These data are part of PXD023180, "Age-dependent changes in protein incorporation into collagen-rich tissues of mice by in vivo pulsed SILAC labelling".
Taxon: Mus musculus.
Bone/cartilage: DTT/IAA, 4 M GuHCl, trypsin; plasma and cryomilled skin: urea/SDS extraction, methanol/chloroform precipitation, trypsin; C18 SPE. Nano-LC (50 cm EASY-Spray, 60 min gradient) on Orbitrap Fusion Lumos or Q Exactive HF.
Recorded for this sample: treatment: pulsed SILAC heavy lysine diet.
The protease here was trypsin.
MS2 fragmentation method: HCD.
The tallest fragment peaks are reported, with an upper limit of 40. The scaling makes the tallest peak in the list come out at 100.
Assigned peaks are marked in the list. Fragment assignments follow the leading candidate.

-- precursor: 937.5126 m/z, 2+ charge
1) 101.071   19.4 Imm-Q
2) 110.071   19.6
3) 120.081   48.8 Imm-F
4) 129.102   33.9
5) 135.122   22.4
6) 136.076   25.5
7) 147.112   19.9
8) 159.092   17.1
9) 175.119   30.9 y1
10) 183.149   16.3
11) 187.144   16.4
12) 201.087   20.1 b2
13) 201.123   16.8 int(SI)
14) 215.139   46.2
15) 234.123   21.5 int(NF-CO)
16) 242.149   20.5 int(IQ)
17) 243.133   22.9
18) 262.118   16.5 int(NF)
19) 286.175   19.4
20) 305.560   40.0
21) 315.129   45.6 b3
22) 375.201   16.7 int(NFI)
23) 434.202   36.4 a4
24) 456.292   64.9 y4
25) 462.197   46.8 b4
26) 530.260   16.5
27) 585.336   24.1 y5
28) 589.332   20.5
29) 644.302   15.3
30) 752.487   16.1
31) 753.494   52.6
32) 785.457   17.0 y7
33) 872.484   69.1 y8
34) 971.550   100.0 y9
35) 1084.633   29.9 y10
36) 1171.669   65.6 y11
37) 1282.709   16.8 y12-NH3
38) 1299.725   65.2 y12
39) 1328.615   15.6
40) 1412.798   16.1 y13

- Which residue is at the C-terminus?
  R, that is, arginine.

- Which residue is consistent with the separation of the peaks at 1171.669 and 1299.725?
  With a residue mass of 128.059, glutamine (Q) matches the gap of 128.056.

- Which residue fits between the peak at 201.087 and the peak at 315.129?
  The gap is 114.042, which matches asparagine (N), residue mass 114.043.

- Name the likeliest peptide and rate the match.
  AENFIQSIVSTVEPALR, probable

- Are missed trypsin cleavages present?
  No site was missed.

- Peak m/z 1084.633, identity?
  Identity of m/z 1084.633: y10 - the last 10 residues (IVSTVEPALR), charge 1+.

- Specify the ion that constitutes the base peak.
  The ion y9 gives the peak at m/z 971.550; it corresponds to the last 9 residues (VSTVEPALR), charge 1+.